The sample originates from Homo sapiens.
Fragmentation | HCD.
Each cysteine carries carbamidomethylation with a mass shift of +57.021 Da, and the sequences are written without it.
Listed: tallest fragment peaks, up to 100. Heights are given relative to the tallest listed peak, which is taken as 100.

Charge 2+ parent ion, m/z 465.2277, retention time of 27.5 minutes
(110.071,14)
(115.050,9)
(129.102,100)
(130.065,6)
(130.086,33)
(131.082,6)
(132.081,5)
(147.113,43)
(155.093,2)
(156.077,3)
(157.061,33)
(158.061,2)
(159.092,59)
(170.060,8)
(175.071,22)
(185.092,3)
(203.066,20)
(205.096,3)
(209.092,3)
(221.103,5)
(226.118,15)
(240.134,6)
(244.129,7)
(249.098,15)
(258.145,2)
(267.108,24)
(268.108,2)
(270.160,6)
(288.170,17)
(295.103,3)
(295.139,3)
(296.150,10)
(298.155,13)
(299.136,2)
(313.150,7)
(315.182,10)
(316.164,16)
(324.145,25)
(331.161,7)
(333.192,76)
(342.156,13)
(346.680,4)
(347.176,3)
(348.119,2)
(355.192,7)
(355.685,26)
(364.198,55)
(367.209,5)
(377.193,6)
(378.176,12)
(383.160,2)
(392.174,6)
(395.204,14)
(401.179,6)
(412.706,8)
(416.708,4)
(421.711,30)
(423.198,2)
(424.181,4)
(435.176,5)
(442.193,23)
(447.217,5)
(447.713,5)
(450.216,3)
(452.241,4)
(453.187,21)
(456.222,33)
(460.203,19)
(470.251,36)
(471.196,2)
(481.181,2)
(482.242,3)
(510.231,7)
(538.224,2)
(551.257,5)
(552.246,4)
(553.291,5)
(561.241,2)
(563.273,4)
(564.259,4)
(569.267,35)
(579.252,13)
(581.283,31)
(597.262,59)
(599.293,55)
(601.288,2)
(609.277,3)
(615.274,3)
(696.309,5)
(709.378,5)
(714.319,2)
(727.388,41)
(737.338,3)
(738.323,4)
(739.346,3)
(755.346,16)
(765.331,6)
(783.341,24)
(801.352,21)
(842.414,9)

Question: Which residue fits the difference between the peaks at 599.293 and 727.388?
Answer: The distance between the peaks is 128.095, which fits the residue mass of lysine (K), 128.095.

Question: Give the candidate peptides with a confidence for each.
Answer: SDKEHWK (99%)

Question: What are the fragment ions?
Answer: y1 at 147.113, y2 at 333.192, y3 at 470.251, y4 at 599.293, y5 at 727.388, y5++ at 364.198, y6 at 842.414, y6++ at 421.711, b2 at 203.066, b3 at 331.161, b4 at 460.203, b5 at 597.262, b5++ at 299.136, b6 at 783.341, b6++ at 392.174, y1-H2O at 129.102, y1-NH3 at 130.086, y2-H2O at 315.182, y2-NH3 at 316.164, y3-H2O at 452.241, y4-H2O at 581.283, y5-H2O at 709.378, y5-H2O++ at 355.192, y5-NH3++ at 355.685, y6-H2O++ at 412.706, b3-H2O at 313.150, b4-H2O at 442.193, b5-H2O at 579.252, b6-H2O at 765.331, a2 at 175.071, a5 at 569.267, a6 at 755.346, p-H2O++ at 456.222, int. KE-H2O at 240.134, int. DK at 244.129, int. EH-H2O at 249.098, int. KE at 258.145, int. EH at 267.108, int. HW-CO at 296.150, int. HW at 324.145, int. KEH-H2O at 377.193, int. KEH at 395.204, int. EHW-H2O at 435.176, int. EHW at 453.187, int. DKEH at 510.231, immonium H at 110.071, immonium W at 159.092

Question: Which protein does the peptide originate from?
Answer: L-lactate dehydrogenase C chain (LDHC, P07864), residues 222 to 228.

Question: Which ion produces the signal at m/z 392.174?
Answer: m/z 392.174: b6++, the first 6 residues (SDKEHW), charge 2+.